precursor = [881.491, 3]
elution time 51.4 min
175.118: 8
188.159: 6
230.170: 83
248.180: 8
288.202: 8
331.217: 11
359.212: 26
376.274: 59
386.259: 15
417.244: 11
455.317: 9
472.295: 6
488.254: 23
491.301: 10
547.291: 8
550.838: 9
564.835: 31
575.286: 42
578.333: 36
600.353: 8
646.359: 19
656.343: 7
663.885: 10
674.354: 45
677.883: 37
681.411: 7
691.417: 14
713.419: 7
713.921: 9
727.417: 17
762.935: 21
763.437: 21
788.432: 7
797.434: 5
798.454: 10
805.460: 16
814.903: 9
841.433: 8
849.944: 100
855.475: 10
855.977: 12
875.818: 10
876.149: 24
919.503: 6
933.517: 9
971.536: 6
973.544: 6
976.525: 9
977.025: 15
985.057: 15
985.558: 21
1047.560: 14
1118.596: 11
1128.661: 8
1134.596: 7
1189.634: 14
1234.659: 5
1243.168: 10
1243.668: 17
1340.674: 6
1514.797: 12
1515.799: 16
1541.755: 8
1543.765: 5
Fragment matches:
230.170  tag ion
331.217  a1
359.212  b1
376.274  y1
455.317  PK[TMT6plex] internal
488.254  b2
491.301  y2
547.291  a3
564.835  b6 2+
575.286  b3
578.333  y3
646.359  a4
656.343  b4-H2O
674.354  b4
677.883  b8 2+
681.411  PK[TMT6plex]PE internal
691.417  y4
727.417  b9 2+
762.935  b10 2+
763.437  b10 2+ iso1
788.432  y5-NH3
798.454  b11 2+
805.460  y5
855.475  b12 2+
855.977  b12 2+ iso1
875.818  p-NH3 3+
876.149  p-NH3 3+ iso1
919.503  b13 2+
933.517  y6
976.525  b14 2+
977.025  b14 2+ iso1
985.057  y14 2+
985.558  y14 2+ iso1
1047.560  y7
1118.596  y8
1128.661  b6
1189.634  y9
1514.797  y12
1515.799  y12 iso1
Proposed sequence: [TMT6plex]-EESVPK[TMT6plex]PEVAANQNISDK[TMT6plex]
ID confidence: 99%
Next best: nothing close
Monoisotopic mass: 2641.4531 Da; Matched intensity: 72%; Source protein: RE59932p (Dmel\CG12121, Q9W366)

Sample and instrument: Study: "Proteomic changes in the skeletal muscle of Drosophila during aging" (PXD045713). This one is from Drosophila melanogaster. Experimental condition: run type: fraction series; strain: w1118; material: thorax (skeletal muscle), male; mixed conditions: age 1 week and 8 weeks; fraction: 5. The digesting enzyme was trypsin. Spectra from Orbitrap Fusion, fragmentation method HCD.